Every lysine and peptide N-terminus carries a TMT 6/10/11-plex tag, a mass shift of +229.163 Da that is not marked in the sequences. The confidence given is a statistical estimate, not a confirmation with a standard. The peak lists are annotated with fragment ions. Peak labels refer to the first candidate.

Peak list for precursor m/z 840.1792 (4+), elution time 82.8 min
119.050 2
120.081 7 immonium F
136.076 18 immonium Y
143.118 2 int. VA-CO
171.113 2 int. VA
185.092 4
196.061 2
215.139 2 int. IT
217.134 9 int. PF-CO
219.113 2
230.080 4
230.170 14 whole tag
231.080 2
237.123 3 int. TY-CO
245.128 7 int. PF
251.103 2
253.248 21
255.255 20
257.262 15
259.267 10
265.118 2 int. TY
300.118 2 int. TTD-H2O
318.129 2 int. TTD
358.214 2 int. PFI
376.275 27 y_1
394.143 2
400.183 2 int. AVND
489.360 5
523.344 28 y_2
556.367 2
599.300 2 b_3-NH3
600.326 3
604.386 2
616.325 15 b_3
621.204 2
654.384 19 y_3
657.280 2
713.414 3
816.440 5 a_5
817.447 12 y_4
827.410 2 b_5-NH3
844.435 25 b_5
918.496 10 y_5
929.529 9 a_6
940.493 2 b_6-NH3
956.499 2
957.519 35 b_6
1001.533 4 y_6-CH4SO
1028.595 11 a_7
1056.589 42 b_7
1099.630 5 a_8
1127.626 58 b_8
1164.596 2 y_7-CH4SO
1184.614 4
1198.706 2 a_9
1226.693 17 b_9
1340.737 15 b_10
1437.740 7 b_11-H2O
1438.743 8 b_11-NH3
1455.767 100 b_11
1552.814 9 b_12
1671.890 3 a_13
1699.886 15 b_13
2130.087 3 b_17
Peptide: RDDVELVAVNDPFITTDYM[+15.9949]TYMFK 99%
Mods: oxidation on M19; Chemical formula: C146[13C]8H235N31[15N]2O46S2; Error: +4.8 ppm; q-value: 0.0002; Stretches of unproven order: R1-D3, V4-E5, I14-D17, Y18-M19

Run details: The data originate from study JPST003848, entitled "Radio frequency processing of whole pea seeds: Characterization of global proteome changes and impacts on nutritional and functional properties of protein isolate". Sample: Lathyrus oleraceus subsp. oleraceus. Sample details: material: seed protein isolate. The peptides result from digestion with trypsin. Acquisition was done on Q Exactive.